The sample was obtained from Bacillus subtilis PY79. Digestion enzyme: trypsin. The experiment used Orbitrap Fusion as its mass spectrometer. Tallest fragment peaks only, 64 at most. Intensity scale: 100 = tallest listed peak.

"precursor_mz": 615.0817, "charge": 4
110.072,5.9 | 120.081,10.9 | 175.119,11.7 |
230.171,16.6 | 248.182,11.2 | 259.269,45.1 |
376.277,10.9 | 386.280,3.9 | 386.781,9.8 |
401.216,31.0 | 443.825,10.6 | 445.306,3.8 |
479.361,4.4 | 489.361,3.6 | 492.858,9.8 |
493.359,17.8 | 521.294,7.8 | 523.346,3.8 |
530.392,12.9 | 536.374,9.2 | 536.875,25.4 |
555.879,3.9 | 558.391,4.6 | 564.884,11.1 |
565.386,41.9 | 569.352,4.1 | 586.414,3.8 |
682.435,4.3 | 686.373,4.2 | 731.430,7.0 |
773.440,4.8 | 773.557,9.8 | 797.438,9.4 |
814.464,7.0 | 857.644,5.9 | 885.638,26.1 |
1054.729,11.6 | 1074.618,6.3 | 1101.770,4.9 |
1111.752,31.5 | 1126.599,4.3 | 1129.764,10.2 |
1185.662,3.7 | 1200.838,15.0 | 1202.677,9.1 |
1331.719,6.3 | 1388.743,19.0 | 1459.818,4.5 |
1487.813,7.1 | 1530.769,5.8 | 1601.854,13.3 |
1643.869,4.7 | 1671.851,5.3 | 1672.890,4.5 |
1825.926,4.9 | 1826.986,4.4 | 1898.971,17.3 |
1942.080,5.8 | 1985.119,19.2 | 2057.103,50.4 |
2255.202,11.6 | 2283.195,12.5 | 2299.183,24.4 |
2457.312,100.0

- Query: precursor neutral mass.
  The expression (m/z − 1.00728) × 4 evaluates to 2456.298 Da.

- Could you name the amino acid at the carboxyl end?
  Arginine, written R.

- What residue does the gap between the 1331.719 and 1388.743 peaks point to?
  Spacing 57.024 -> glycine (G), residue mass 57.021.

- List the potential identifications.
  [+229.1629]-EAIRDIFQEGVNALRDPER, 99%

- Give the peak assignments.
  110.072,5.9 [unknown] | 120.081,10.9 [imm(F)] | 175.119,11.7 [y1] |
230.171,16.6 [whole tag] | 248.182,11.2 [unknown] | 259.269,45.1 [unknown] |
376.277,10.9 [unknown] | 386.280,3.9 [unknown] | 386.781,9.8 [unknown] |
401.216,31.0 [y3] | 443.825,10.6 [unknown] | 445.306,3.8 [unknown] |
479.361,4.4 [unknown] | 489.361,3.6 [unknown] | 492.858,9.8 [unknown] |
493.359,17.8 [unknown] | 521.294,7.8 [unknown] | 523.346,3.8 [unknown] |
530.392,12.9 [unknown] | 536.374,9.2 [unknown] | 536.875,25.4 [unknown] |
555.879,3.9 [unknown] | 558.391,4.6 [unknown] | 564.884,11.1 [unknown] |
565.386,41.9 [unknown] | 569.352,4.1 [unknown] | 586.414,3.8 [unknown] |
682.435,4.3 [unknown] | 686.373,4.2 [b16+++] | 731.430,7.0 [unknown] |
773.440,4.8 [unknown] | 773.557,9.8 [unknown] | 797.438,9.4 [b5-NH3] |
814.464,7.0 [b5] | 857.644,5.9 [unknown] | 885.638,26.1 [unknown] |
1054.729,11.6 [unknown] | 1074.618,6.3 [b7] | 1101.770,4.9 [unknown] |
1111.752,31.5 [unknown] | 1126.599,4.3 [y10] | 1129.764,10.2 [unknown] |
1185.662,3.7 [unknown] | 1200.838,15.0 [unknown] | 1202.677,9.1 [b8] |
1331.719,6.3 [b9] | 1388.743,19.0 [b10] | 1459.818,4.5 [a11] |
1487.813,7.1 [b11] | 1530.769,5.8 [y13] | 1601.854,13.3 [b12] |
1643.869,4.7 [y14] | 1671.851,5.3 [unknown] | 1672.890,4.5 [b13] |
1825.926,4.9 [unknown] | 1826.986,4.4 [unknown] | 1898.971,17.3 [unknown] |
1942.080,5.8 [b15] | 1985.119,19.2 [unknown] | 2057.103,50.4 [b16] |
2255.202,11.6 [a18] | 2283.195,12.5 [b18] | 2299.183,24.4 [unknown] |
2457.312,100.0 [precursor]

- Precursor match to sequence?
  Calculated m/z: 615.0816; error: +0.1 ppm.

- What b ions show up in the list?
  b5, b7, b8, b9, b10, b11, b12, b13, b15, b16 and b18.